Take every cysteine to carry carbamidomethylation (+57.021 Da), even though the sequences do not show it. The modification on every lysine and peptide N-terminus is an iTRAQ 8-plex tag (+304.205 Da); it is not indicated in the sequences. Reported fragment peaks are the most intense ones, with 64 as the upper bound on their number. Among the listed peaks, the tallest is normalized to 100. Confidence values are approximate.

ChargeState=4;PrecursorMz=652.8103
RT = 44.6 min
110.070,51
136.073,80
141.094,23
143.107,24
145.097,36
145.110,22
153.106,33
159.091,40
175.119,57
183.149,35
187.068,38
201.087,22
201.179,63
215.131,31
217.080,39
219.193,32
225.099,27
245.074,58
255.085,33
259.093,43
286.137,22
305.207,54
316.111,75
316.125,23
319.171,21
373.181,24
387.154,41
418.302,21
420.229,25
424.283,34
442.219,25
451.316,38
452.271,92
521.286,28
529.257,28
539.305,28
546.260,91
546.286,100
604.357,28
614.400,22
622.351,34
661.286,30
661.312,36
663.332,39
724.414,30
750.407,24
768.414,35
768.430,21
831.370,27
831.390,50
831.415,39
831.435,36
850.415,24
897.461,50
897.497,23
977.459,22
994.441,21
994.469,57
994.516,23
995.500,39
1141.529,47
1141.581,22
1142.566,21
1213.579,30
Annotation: 110.070 -> imm(H), 136.073 -> imm(Y), 175.119 -> y1, 286.137 -> GID internal, 316.111 -> ADE internal, 424.283 -> a1, 442.219 -> y3-NH3, 529.257 -> y4-NH3, 539.305 -> b2, 546.286 -> y4, 622.351 -> b3-H2O, 661.312 -> y5, 750.407 -> b4-H2O, 768.414 -> b4, 831.415 -> y7, 897.461 -> b5, 977.459 -> y8-NH3, 994.469 -> y8, 1141.529 -> y9
Potential peptides:
1) FSTQELADEAAFYGIDSHFR (fairly confident, 90%)
Modified residues: only the fixed ones
Error: -16.4 ppm
Bond coverage: 9 of 19
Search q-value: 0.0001
Neutral mass: 2607.212 Da

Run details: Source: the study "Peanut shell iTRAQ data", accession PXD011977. Sample origin: Arachis hypogaea. The peptides come from proteins digested with trypsin. Which instrument? TripleTOF 5600.